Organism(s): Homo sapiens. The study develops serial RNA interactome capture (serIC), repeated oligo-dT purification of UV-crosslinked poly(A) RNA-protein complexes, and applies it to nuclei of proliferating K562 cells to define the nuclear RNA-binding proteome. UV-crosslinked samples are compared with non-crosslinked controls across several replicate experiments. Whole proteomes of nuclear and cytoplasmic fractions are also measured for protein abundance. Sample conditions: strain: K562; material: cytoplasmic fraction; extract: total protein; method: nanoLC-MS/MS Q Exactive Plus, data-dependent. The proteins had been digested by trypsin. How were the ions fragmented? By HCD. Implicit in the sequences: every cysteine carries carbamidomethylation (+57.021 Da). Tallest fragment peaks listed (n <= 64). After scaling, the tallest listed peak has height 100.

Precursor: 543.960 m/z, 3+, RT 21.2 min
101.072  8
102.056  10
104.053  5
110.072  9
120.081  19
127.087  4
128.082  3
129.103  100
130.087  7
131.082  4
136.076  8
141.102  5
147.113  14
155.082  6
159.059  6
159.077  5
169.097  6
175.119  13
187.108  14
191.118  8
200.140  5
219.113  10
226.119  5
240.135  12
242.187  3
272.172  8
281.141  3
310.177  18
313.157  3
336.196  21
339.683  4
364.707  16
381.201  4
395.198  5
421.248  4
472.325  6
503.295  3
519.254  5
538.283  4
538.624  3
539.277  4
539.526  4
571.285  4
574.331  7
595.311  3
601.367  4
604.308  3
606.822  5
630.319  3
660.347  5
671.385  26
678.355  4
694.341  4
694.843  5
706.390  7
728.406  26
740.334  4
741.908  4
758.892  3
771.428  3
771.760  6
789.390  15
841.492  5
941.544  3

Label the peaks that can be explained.
- 147.113: y1 +K
- 503.295: y4 +ERA
- 574.331: y5 +A
- 671.385: y6 +P
- 336.196: y6^2
- 728.406: y7 +G
- 364.707: y7^2
- 841.492: y8 +L
- 421.248: y8^2
- 606.822: y12^2
- 706.390: y14^2 +AK
- 741.908: y15^2 +A
- 219.113: b2 +FA
- 604.308: b6
- 789.390: b8 +GQ
- 395.198: b8^2
- 129.103: y1-H2O
- 130.087: y1-NH3
- 200.140: y2-H2O
- 191.118: a2
- 538.283: precursor-NH3^3
- 226.119: GPA internal
- 101.072: imm. Q
- 102.056: imm. E
- 120.081: imm. F

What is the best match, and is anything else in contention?
FAAKGEGQLGPAERAK (99%)

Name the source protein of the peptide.
Elongation factor 2 (EEF2, P13639), residues 236 to 251.